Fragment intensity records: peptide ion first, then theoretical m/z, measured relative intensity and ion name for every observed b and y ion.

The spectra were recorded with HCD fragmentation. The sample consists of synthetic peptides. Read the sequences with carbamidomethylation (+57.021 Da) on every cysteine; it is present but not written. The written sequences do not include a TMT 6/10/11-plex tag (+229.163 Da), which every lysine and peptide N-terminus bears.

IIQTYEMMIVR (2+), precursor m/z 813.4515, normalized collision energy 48
343.254, int 100 [b1]
175.119, int 94 [y1]
456.338, int 46 [b2]
584.397, int 46 [b3]
685.445, int 37 [b4]
977.551, int 30 [b6]
649.352, int 20 [y5]
274.187, int 17 [y2]
848.508, int 17 [b5]
387.271, int 9 [y3]
518.312, int 9 [y4]
1108.591, int 5 [b7]
778.395, int 4 [y6]
941.458, int 4 [y7]
1042.506, int 4 [y8]
1283.649, int 3 [y10]

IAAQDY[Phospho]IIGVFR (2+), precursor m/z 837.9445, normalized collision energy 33
343.254, int 100 [b1]
414.291, int 65 [b2]
728.414, int 60 [b5]
1332.635, int 55 [y11]
947.475, int 52 [y7]
175.119, int 47 [y1]
485.328, int 37 [b3]
478.277, int 36 [y4]
322.187, int 29 [y2]
1261.598, int 27 [y10]
971.444, int 22 [b6]
1084.528, int 22 [b7]
613.387, int 21 [b4]
1197.612, int 19 [b8]
1062.502, int 13 [y8]
1254.633, int 13 [b9]
1353.702, int 13 [b10]
1500.770, int 13 [b11]
591.361, int 12 [y5]
421.256, int 10 [y3]
704.445, int 5 [y6]
1190.561, int 4 [y9]

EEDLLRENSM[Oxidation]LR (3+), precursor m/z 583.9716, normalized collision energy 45
603.282, int 100 [b3]
175.119, int 46 [y1]
716.366, int 30 [b4]
488.255, int 16 [b2]
359.213, int 13 [b1]
614.822, int 12 [b8++]
288.203, int 10 [y2]
829.450, int 10 [b5]
658.338, int 9 [b9++]
493.279, int 8 [b6++]
557.801, int 6 [b7++]

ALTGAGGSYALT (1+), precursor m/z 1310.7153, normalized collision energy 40
301.207, int 100 [b1]
414.291, int 47 [b2]
572.361, int 28 [b4]
515.339, int 25 [b3]
643.398, int 13 [b5]
757.441, int 11 [b7]
844.473, int 11 [b8]
700.419, int 10 [b6]
1007.536, int 3 [b9]

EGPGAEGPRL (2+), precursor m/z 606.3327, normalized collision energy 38
442.277, int 100 [y4]
770.388, int 97 [b6]
359.213, int 71 [b1]
853.453, int 63 [y9]
641.346, int 51 [b5]
827.410, int 45 [b7]
416.234, int 34 [b2]
540.785, int 34 [b9++]
570.308, int 26 [b4]
796.431, int 14 [y8]
571.320, int 13 [y5]
385.256, int 9 [y3]
699.378, int 6 [y7]
132.102, int 5 [y1]
924.462, int 4 [b8]

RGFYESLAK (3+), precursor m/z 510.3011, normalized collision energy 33
447.313, int 100 [y2]
441.737, int 49 [b5++]
485.253, int 43 [b6++]
647.429, int 39 [y4]
376.276, int 38 [y1]
541.795, int 25 [b7++]
560.397, int 25 [y3]
577.314, int 17 [b8++]
969.499, int 14 [b6]
882.467, int 10 [b5]
377.216, int 9 [b4++]
776.472, int 9 [y5]
1082.583, int 5 [b7]
222.150, int 3 [b2++]
193.639, int 2 [b1++]
295.684, int 2 [b3++]
753.424, int 2 [b4]
1153.620, int 2 [b8]
280.702, int 1 [y3++]

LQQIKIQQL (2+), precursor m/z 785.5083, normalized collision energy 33
655.932, int 100 [b7++]
719.961, int 81 [b8++]
535.360, int 49 [b5++]
343.254, int 47 [b1]
591.902, int 47 [b6++]
599.371, int 31 [b3]
486.326, int 30 [y6++]
858.561, int 28 [y5]
471.313, int 27 [b2]
712.456, int 25 [b4]
1227.762, int 22 [y8]
1099.704, int 14 [y7]
971.645, int 13 [y6]
1069.713, int 8 [b5]
1182.797, int 8 [b6]
260.160, int 5 [y2]
388.219, int 2 [y3]

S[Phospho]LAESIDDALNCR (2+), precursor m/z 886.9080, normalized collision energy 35
633.314, int 100 [y5]
748.341, int 55 [y6]
175.119, int 26 [y1]
1063.484, int 26 [y9]
397.169, int 20 [b1]
1263.563, int 19 [y11]
710.332, int 14 [b4]
1376.647, int 14 [y12]
1192.526, int 13 [y10]
335.150, int 11 [y2]
863.368, int 11 [y7]
581.290, int 10 [b3]
449.193, int 8 [y3]
976.452, int 8 [y8]
1140.502, int 8 [b8]
562.277, int 7 [y4]
1025.475, int 5 [b7]
797.364, int 4 [b5]

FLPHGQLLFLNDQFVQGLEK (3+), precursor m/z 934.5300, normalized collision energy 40
455.261, int 100 [b6++]
511.803, int 56 [b7++]
490.323, int 39 [b2]
376.276, int 29 [y1]
391.232, int 27 [b5++]
675.424, int 26 [y4]
362.721, int 20 [b4++]
568.345, int 20 [b8++]
505.318, int 16 [y2]
377.239, int 15 [b1]
724.434, int 12 [b4]
803.482, int 12 [y5]
902.551, int 9 [y6]
909.514, int 9 [b6]
641.879, int 8 [b9++]
781.456, int 8 [b5]
587.375, int 7 [b3]
618.402, int 7 [y3]
1022.598, int 6 [b7]
1049.619, int 4 [y7]
1135.682, int 4 [b8]
812.956, int 3 [b12++]
1282.751, int 2 [b9]
698.421, int 1 [b10++]
1177.678, int 1 [y8]

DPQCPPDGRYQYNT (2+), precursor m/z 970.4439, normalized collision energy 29
345.197, int 100 [b1]
901.416, int 34 [y7]
1595.691, int 26 [y13]
730.339, int 22 [b4]
1039.472, int 21 [b7]
1210.549, int 15 [y10]
910.915, int 9 [b13++]
570.308, int 8 [b3]
798.349, int 6 [y13++]
772.362, int 5 [b11++]
853.893, int 5 [b12++]
1370.579, int 4 [y11]
626.801, int 3 [b9++]
827.392, int 2 [b5]
1113.496, int 2 [y9]
442.250, int 1 [b2]
605.778, int 1 [y10++]
708.332, int 1 [b10++]
1016.443, int 1 [y8]

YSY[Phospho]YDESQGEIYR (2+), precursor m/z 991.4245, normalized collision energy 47
175.119, int 100 [y1]
393.234, int 61 [b1]
480.266, int 43 [b2]
1001.385, int 31 [b5]
338.182, int 29 [y2]
451.266, int 25 [y3]
981.464, int 18 [y8]
723.295, int 17 [b3]
852.421, int 14 [y7]
886.359, int 13 [b4]
637.330, int 12 [y5]
765.389, int 8 [y6]
1130.428, int 6 [b6]
383.198, int 4 [y6++]
580.309, int 4 [y4]

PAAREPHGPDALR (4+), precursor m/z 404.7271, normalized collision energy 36
175.119, int 100 [y1]
426.250, int 59 [b6++]
474.267, int 59 [y4]
359.240, int 45 [y3]
377.724, int 36 [b5++]
628.341, int 35 [y6]
313.203, int 31 [b4++]
286.164, int 27 [y5++]
571.320, int 25 [y5]
629.331, int 16 [b10++]
398.260, int 14 [b2]
523.291, int 12 [b8++]
288.203, int 11 [y2]
494.780, int 11 [b7++]
330.189, int 10 [b7+++]
383.204, int 10 [y7++]
469.297, int 10 [b3]
645.339, int 10 [y12++]

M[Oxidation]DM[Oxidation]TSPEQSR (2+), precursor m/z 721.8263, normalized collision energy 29
951.420, int 100 [y8]
492.233, int 97 [b2]
390.210, int 72 [y3]
703.337, int 55 [y6]
827.348, int 52 [b5]
616.305, int 38 [y5]
1053.443, int 34 [b7]
377.206, int 31 [b1]
175.119, int 28 [y1]
1066.447, int 28 [y9]
740.316, int 10 [b4]
804.385, int 10 [y7]
262.151, int 7 [y2]

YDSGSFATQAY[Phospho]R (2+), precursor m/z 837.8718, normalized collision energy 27
508.260, int 100 [b2]
1167.483, int 37 [y10]
175.119, int 31 [y1]
393.234, int 27 [b1]
718.292, int 15 [y5]
886.414, int 14 [b6]
595.292, int 13 [b3]
739.346, int 13 [b5]
957.452, int 13 [b7]
489.186, int 12 [y3]
1282.510, int 11 [y11]
652.314, int 7 [b4]
1058.499, int 7 [b8]
418.149, int 6 [y2]
1500.625, int 6 [b11]
1023.430, int 5 [y8]
1186.558, int 5 [b9]
617.244, int 4 [y4]
1257.595, int 4 [b10]